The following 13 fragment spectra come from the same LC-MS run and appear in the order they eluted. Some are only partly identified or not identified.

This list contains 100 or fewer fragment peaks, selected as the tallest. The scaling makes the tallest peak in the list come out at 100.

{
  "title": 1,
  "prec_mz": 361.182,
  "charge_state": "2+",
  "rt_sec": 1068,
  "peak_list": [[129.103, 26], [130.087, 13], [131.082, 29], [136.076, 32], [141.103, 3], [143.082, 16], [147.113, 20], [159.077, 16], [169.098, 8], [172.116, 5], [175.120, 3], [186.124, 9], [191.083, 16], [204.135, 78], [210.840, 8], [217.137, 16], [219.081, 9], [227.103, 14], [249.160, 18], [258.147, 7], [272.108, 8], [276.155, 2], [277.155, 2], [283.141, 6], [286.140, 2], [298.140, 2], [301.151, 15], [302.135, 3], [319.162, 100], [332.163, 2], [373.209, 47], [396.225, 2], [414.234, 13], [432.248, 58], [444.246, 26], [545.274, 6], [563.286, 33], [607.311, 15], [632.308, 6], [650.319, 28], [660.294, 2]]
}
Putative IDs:
- ASMLN[Deamidated]GK 0.99
Explained peaks: 129.103 y1-H2O, 130.087 y1-NH3, 131.082 a2, 147.113 y1, 159.077 b2, 186.124 y2-H2O, 204.135 y2, 219.081 internal SM, 272.108 b3-H2O, 286.140 internal LN[Deamidated]G, 301.151 y3-H2O, 302.135 y3-NH3, 319.162 y3, 332.163 internal SML, 414.234 y4-H2O, 432.248 y4, 563.286 y5, 632.308 y6-H2O, 650.319 y6

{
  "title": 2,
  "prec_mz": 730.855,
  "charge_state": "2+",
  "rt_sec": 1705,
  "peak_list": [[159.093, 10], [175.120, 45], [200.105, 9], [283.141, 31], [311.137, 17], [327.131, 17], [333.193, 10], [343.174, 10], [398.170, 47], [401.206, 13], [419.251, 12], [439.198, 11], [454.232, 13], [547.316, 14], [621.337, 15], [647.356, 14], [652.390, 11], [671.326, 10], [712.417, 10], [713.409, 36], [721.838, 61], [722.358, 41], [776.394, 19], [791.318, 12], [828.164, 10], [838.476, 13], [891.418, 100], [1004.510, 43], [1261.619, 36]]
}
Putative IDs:
- QAGAEIN[Deamidated]ETNSGLR 0.90
Explained peaks: 175.120 y1, 200.105 b2, 311.137 b4-NH3, 439.198 b5-H2O, 647.356 y6, 722.358 precursor-NH3 2+, 776.394 y7, 891.418 y8, 1004.510 y9, 1261.619 y12

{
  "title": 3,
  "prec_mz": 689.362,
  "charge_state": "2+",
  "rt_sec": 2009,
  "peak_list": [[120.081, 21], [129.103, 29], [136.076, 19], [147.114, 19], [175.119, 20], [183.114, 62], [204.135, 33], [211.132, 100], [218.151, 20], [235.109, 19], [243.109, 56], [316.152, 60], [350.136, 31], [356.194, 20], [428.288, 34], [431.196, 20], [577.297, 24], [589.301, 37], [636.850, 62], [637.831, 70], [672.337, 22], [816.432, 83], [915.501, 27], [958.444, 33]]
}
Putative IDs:
- LSDFVQVNRN[Deamidated]GK 0.90
Explained peaks: 120.081 imm(F), 129.103 y1-H2O, 147.114 y1, 183.114 b2-H2O, 204.135 y2, 316.152 b3, 350.136 internal SDF, 589.301 y5, 672.337 b6-H2O, 816.432 y7, 915.501 y8

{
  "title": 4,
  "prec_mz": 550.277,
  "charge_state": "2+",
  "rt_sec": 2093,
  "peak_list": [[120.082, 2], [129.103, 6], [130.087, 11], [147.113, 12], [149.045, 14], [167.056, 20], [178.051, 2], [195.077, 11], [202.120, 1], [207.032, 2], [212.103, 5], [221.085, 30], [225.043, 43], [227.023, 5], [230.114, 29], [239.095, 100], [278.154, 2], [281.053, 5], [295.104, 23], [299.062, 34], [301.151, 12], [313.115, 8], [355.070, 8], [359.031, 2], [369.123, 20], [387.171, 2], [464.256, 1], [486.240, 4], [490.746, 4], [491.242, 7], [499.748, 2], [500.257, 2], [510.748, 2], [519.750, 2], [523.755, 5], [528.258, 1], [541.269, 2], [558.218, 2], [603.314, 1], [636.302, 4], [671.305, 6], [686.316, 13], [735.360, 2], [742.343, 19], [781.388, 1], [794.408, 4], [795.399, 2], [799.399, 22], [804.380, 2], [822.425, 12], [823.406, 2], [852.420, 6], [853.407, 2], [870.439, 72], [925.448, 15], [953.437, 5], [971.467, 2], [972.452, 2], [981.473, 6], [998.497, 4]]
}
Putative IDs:
- TQALAEVSMK, carrying a sodium ion in place of a proton (+21.982 Da) at an undetermined site 0.90
Explained peaks: 129.103 y1-H2O, 130.087 y1-NH3, 147.113 y1, 202.120 a2, 212.103 b2-H2O, 230.114 b2, 278.154 y2, 301.151 b3, 464.256 y4, 490.746 y9-H2O 2+, 491.242 y9-NH3 2+, 499.748 y9 2+, 541.269 precursor-H2O 2+, 636.302 b6, 686.316 y6, 735.360 b7, 781.388 y7-H2O, 799.399 y7, 804.380 b8-H2O, 852.420 y8-H2O, 853.407 y8-NH3, 870.439 y8, 925.448 a9, 953.437 b9, 981.473 y9-NH3, 998.497 y9

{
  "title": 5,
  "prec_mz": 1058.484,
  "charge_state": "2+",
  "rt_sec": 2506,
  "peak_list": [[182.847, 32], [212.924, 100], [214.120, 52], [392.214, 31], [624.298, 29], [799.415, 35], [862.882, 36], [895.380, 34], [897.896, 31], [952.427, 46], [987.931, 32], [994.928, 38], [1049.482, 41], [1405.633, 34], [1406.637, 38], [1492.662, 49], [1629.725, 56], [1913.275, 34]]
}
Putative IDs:
- AAALC[Carbamidomethyl]HSGMATFEQAGVSASK with a sodium ion in place of a proton (+21.982 Da) (unlocalised) 0.40
Explained peaks: 214.120 b3, 392.214 y4, 624.298 b6, 862.882 b17 2+, 895.380 y17 2+, 897.896 b18-NH3 2+, 952.427 b10-H2O, 1049.482 precursor-H2O 2+, 1405.633 y14, 1406.637 y14 isotope, 1492.662 y15, 1629.725 y16

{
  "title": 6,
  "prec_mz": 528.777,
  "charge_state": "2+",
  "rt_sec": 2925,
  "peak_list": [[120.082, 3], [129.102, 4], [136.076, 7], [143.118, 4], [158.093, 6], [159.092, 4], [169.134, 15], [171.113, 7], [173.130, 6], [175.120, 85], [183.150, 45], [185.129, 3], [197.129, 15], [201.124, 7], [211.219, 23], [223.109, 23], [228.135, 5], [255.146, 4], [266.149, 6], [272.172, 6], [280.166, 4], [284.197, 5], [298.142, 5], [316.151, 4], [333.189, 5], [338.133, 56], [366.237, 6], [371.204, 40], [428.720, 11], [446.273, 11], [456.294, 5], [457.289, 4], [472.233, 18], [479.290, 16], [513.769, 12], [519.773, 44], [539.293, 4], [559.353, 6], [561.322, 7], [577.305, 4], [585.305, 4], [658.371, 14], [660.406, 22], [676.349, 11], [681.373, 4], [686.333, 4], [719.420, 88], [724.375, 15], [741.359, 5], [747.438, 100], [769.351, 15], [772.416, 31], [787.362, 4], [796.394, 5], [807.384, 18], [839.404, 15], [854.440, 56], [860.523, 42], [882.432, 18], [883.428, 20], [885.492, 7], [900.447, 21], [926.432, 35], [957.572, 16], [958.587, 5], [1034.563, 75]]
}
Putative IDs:
- LSDFGVQLR, carrying a sodium ion in place of a proton (+21.982 Da) at an undetermined site 0.90
Explained peaks: 120.082 imm(F), 158.093 y1-NH3, 173.130 a2, 175.120 y1, 201.124 b2, 338.133 b3, 428.720 y7 2+, 472.233 y8 2+, 519.773 precursor-H2O 2+, 719.420 y6, 741.359 a7, 769.351 b7, 839.404 y7-NH3, 854.440 a8, 882.432 b8, 883.428 b8 isotope, 926.432 y8-NH3

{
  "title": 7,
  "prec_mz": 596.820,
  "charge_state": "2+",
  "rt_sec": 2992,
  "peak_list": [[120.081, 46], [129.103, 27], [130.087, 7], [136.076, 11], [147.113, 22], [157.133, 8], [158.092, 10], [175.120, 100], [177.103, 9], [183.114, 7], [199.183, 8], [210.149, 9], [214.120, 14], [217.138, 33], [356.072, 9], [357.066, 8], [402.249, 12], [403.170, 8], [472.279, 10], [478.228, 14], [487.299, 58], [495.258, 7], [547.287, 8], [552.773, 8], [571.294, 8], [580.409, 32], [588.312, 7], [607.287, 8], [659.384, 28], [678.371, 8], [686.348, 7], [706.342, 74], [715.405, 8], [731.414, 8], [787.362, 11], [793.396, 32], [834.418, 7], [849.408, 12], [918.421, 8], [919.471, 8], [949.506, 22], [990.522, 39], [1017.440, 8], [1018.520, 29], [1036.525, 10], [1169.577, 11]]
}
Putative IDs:
- VNIEIDQLAR with a sodium ion in place of a proton (+21.982 Da); the site is not settled 0.90
Explained peaks: 158.092 y1-NH3, 175.120 y1, 214.120 b2, 478.228 b4, 487.299 y4, 547.287 y9 2+, 588.312 precursor-NH3 2+, 706.342 b6, 715.405 y6, 849.408 y7-NH3, 990.522 a9, 1018.520 b9

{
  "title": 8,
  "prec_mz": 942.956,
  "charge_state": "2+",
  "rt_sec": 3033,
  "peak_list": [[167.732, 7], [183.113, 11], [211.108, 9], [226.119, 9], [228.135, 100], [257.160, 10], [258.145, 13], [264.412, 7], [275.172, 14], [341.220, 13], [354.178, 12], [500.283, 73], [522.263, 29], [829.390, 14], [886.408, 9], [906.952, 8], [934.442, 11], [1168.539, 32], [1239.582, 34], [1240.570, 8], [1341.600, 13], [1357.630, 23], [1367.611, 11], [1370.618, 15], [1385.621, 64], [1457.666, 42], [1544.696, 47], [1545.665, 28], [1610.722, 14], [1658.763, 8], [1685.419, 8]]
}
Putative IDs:
- LNLSSMASDETLTPQQK + a sodium ion in place of a proton (+21.982 Da) (site open) 0.90
Explained peaks: 211.108 b2-NH3, 226.119 internal PQ, 228.135 b2, 257.160 y2-H2O, 258.145 y2-NH3, 275.172 y2, 341.220 b3, 354.178 internal PQQ, 500.283 y4, 829.390 y15 2+, 886.408 y16 2+, 934.442 precursor-NH3 2+, 1168.539 y10, 1239.582 y11, 1357.630 a13, 1367.611 b13-H2O, 1370.618 y12, 1385.621 b13, 1457.666 y13, 1544.696 y14, 1610.722 b15

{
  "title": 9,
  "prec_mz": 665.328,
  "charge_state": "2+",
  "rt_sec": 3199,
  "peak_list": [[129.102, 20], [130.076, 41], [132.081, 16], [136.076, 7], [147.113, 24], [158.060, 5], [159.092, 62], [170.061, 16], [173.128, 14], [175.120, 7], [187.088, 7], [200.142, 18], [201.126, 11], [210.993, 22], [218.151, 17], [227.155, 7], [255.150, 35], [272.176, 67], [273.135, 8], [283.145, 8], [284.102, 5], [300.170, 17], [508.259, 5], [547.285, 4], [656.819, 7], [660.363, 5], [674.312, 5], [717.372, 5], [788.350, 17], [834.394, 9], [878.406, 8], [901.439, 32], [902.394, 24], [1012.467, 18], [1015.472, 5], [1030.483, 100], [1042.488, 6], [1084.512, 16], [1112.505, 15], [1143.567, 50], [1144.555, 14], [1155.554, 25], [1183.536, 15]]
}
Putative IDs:
- WLELNAEYAAK with a sodium ion in place of a proton (+21.982 Da) (unlocalised) 0.90
Explained peaks: 129.102 y1-H2O, 136.076 imm(Y), 147.113 y1, 159.092 imm(W), 201.126 y2-NH3, 218.151 y2, 272.176 a2, 300.170 b2, 656.819 precursor-NH3 2+, 674.312 y6, 788.350 y7, 878.406 b7, 901.439 y8, 1012.467 y9-H2O, 1030.483 y9, 1084.512 a9, 1112.505 b9, 1143.567 y10, 1183.536 b10

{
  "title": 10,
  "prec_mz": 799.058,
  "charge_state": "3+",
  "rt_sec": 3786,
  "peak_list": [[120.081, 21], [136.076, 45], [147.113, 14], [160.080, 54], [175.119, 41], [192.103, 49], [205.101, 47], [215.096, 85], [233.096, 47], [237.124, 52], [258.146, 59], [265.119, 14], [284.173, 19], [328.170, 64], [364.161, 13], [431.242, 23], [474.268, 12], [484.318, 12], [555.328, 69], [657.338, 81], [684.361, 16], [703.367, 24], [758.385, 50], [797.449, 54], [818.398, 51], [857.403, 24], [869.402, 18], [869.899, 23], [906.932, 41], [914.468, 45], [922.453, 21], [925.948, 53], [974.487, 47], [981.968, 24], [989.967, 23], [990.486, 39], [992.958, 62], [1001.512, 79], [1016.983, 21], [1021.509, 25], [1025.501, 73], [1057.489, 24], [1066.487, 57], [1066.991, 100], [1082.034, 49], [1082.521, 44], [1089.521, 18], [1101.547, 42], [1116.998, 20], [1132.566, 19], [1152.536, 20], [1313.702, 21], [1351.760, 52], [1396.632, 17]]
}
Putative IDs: no peptide assigned

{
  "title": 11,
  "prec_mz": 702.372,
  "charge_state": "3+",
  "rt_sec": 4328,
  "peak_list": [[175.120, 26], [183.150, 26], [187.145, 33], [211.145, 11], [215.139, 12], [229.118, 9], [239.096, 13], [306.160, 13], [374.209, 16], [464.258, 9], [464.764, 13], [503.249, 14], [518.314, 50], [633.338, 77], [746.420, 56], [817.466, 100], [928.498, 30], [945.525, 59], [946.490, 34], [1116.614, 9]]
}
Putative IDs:
- ITPIYEGTN[Deamidated]GIQAIDLVMR 0.85
Explained peaks: 175.120 y1, 183.150 internal PI-CO, 187.145 a2, 211.145 internal PI, 215.139 b2, 229.118 internal ID, 306.160 y2, 374.209 internal PIY, 464.258 y8-H2O 2+, 503.249 internal PIYE, 518.314 y4, 633.338 y5, 746.420 y6, 817.466 y7, 928.498 y8-NH3, 945.525 y8

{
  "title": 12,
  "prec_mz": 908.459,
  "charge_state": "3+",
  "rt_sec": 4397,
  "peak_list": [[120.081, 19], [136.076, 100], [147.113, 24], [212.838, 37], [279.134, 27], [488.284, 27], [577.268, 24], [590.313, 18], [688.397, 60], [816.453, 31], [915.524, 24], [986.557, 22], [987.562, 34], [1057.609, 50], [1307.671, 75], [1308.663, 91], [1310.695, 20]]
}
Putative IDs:
- DKGFEPEAYTLYSYAAVQSLAQAAK isolated at M+2 0.90
Explained peaks: 120.081 imm(F), 136.076 imm(Y), 147.113 y1, 488.284 y5, 577.268 b5, 688.397 y7, 816.453 y8, 915.524 y9, 986.557 y10, 987.562 y10 isotope, 1057.609 y11, 1307.671 y13, 1308.663 y13 isotope

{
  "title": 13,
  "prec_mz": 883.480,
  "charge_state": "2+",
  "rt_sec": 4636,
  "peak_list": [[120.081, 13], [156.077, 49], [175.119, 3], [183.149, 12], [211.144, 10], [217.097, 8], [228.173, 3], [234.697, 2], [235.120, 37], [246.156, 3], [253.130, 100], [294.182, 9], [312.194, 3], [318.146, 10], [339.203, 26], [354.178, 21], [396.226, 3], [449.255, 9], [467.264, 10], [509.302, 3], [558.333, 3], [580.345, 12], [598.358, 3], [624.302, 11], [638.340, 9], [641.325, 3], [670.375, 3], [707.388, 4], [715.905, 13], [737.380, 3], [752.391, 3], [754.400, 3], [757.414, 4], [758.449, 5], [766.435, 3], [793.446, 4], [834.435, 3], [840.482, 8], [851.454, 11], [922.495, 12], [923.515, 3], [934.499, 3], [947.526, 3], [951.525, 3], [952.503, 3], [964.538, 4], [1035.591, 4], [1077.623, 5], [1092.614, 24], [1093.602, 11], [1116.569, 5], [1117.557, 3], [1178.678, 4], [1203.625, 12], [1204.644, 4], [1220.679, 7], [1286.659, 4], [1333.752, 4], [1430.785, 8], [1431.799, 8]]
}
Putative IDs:
- FSTPLQGLENVILTPH 0.99
Explained peaks: 120.081 imm(F), 156.077 y1, 183.149 internal PL-CO, 211.144 internal PL, 217.097 b2-H2O, 235.120 y2-H2O, 253.130 y2, 294.182 internal TPL-H2O, 312.194 internal TPL, 318.146 b3-H2O, 339.203 internal PLQ, 354.178 y3, 396.226 internal PLQG, 449.255 y4-H2O, 467.264 y4, 580.345 y5, 707.388 y13-NH3 2+, 715.905 y13 2+, 757.414 y14-H2O 2+, 766.435 y14 2+, 793.446 y7, 922.495 y8, 1035.591 y9, 1092.614 y10, 1203.625 y11-NH3, 1220.679 y11, 1333.752 y12, 1430.785 y13, 1431.799 y13 isotope

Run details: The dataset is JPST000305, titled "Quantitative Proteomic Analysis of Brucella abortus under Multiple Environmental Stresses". Taxonomy: Brucella abortus. Sample conditions: strain: 104-M; material: cells. Digestion enzyme: trypsin. Acquired on Q Exactive.